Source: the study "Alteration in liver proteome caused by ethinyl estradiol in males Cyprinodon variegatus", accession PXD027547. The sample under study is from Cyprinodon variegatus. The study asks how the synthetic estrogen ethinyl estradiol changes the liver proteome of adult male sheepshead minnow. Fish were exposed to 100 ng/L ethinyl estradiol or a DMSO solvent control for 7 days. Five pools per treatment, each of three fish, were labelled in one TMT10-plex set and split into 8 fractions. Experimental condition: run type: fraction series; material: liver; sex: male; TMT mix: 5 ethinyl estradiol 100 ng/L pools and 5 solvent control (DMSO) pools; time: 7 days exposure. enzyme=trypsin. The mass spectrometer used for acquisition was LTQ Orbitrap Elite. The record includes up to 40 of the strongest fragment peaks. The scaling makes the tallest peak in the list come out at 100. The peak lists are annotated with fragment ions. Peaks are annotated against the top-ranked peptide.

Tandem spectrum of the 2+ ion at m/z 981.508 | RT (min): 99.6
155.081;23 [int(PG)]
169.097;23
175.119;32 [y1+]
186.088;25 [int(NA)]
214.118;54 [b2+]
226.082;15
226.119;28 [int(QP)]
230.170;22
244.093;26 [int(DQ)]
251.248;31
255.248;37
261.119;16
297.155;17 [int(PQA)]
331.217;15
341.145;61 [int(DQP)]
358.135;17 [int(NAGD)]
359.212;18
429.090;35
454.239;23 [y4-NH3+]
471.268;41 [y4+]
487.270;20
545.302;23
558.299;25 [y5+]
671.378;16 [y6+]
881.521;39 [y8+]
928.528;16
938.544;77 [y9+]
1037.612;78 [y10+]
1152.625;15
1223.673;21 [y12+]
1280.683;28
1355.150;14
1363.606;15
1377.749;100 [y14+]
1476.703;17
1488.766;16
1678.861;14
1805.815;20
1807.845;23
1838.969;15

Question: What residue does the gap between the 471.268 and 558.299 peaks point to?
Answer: The peaks are 87.031 apart, matching serine (S) with residue mass 87.032.

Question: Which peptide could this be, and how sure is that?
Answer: VNAGDQPGADVGPLISPQAR, 99%

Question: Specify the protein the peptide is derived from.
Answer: Methylmalonate-semialdehyde/malonate-semialdehyde dehydrogenase [acylating], mitochondrial (A0A3Q2EJU0), residues 336 to 355.

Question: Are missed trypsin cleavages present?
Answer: None present.